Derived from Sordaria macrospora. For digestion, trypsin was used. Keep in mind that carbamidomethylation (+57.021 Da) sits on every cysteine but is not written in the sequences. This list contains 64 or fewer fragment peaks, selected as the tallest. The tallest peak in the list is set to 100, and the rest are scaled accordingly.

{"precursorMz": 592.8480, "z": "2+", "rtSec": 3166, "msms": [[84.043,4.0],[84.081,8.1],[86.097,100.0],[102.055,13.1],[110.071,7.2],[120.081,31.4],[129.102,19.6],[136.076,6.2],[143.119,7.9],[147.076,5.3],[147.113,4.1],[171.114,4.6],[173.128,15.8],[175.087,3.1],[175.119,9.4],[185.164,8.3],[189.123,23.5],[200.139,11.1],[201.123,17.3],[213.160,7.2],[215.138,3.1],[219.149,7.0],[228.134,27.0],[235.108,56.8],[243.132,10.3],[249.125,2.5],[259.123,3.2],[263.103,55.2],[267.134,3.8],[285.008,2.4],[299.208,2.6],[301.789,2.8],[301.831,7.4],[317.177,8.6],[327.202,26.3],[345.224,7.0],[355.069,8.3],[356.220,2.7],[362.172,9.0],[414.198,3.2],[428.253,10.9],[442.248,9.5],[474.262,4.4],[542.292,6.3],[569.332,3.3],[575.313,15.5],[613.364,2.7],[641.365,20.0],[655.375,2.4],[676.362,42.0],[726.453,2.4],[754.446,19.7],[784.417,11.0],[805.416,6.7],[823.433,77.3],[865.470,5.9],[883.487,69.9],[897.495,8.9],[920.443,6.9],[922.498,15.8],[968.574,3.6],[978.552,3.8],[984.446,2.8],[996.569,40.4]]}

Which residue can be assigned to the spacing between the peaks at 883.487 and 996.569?
Measured gap 113.082 versus residue mass 113.084: a match to leucine or isoleucine (L/I).

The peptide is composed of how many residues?
12 residues long.

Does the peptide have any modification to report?
Nope.

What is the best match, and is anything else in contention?
1. VKEAGGVIELVA 0.99

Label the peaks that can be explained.
mz,ion
86.097,imm L/I
883.487,b9
996.569,b10
327.202,GGVI internal
189.123,y2
641.365,b7
754.446,b8
102.055,imm E
428.253,b4
442.248,b9 2+
84.081,imm K-NH3
542.292,b6
865.470,b9-H2O
171.114,y2-H2O
978.552,b10-H2O
968.574,a10
356.220,IEL internal
613.364,a7
726.453,a8

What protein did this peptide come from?
Large ribosomal subunit protein uL15 (SMACR_02651, A0A8S9A377), residues 138 to 149.

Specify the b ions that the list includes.
b4, b6, b7, b8, b9 and b10.

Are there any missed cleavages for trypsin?
1 left uncut: after K2.

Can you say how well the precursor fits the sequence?
A theoretical m/z of 592.8479 puts the error at +0.2 ppm.